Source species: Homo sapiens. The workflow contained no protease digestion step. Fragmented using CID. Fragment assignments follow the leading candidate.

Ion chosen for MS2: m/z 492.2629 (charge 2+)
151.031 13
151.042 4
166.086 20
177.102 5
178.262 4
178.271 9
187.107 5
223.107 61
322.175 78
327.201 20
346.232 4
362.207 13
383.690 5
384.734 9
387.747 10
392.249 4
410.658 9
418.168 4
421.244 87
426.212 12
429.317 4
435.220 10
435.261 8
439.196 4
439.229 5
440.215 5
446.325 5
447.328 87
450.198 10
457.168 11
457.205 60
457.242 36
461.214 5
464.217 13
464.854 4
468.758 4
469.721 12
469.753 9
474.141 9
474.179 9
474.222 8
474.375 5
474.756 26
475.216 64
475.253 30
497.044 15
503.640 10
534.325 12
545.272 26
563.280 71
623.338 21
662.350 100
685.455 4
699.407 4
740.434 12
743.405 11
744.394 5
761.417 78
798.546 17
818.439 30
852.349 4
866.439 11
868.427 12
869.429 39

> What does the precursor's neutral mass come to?
982.511 Da, i.e. (m/z − 1.00728) × 2.

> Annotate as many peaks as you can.
166.09 -> y1, 223.11 -> y2, 322.18 -> y3, 421.24 -> y4, 534.33 -> y5, 450.20 -> b4, 563.28 -> b5, 662.35 -> b6, 761.42 -> b7, 818.44 -> b8, 545.27 -> b5-18, 743.41 -> b7-18, 744.39 -> b7-17

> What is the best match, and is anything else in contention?
NYATIVVGF
Estimated confidence: near certain

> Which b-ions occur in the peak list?
b4, b5, b6, b7 and b8.

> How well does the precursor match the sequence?
Theoretical m/z 492.2635; mass error -1.2 ppm.

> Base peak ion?
m/z 662.350 represents b6, namely the first 6 residues (NYATIV), charge 1+.

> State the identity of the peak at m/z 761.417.
The peak at m/z 761.417 is assigned to b7, which represents the first 7 residues (NYATIVV), charge 1+.